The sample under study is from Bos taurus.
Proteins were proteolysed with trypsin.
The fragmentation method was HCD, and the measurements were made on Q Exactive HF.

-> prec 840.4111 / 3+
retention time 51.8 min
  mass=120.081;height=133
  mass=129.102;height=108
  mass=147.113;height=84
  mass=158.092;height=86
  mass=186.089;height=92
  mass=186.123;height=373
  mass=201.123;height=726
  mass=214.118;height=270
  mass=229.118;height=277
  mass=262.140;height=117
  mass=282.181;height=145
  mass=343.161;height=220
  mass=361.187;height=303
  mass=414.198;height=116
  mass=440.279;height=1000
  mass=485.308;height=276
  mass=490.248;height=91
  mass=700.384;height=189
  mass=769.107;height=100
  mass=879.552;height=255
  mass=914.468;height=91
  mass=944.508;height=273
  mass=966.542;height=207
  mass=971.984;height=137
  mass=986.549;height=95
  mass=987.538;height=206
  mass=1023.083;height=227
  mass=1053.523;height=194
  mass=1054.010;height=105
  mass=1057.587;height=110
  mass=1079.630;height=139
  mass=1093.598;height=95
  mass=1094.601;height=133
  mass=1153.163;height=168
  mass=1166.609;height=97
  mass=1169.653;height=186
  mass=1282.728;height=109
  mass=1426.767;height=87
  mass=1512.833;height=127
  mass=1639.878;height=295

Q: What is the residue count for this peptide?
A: 22 amino acid residues.

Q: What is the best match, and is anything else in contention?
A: DINAYN(deam)GEEPTEKLPFPIIDDK
ID confidence: very high
Other contenders: nothing close

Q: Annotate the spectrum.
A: 147.113 -> y1; 262.140 -> y2; 490.248 -> y4; 700.384 -> y6; 944.508 -> y8; 1057.587 -> y9; 1512.833 -> y13; 914.468 -> y16++; 971.984 -> y17++; 1053.523 -> y18++; 229.118 -> b2; 343.161 -> b3; 414.198 -> b4; 129.102 -> y1-H2O; 201.123 -> a2; 120.081 -> imm(F)